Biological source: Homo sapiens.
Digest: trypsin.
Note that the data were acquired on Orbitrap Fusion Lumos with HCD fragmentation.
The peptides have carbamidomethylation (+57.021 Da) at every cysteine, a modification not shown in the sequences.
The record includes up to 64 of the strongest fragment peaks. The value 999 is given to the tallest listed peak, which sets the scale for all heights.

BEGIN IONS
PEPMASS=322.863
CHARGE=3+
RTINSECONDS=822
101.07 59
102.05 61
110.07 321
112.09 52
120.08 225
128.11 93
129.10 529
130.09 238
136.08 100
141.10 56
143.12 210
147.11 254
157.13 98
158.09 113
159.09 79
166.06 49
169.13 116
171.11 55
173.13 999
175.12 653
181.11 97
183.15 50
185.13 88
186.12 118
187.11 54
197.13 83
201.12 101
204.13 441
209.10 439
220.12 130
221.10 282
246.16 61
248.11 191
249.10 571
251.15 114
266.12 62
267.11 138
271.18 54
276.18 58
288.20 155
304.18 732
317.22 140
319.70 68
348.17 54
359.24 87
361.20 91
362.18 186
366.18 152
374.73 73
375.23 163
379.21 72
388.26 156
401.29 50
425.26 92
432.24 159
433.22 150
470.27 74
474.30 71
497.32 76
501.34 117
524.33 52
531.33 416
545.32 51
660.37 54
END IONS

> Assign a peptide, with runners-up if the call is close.
SIQHLALGK
Probability correct: 99%

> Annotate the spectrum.
101.07 imm Q; 110.07 imm H; 129.10 y1-H2O; 130.09 y1-NH3; 147.11 y1; 173.13 a2; 186.12 y2-H2O; 187.11 y2-NH3; 201.12 b2; 204.13 y2; 317.22 y3; 319.70 y6++; 379.21 internal IQH; 388.26 y4; 501.34 y5

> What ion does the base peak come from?
m/z 173.13: a2, the first 2 residues (SI), charge 1+, minus CO.

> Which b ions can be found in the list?
b2.

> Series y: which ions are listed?
y1, y2, y3, y4, y5 and y6.

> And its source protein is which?
F-actin-uncapping protein LRRC16A (CARMIL1, Q5VZK9), residues 510 to 518.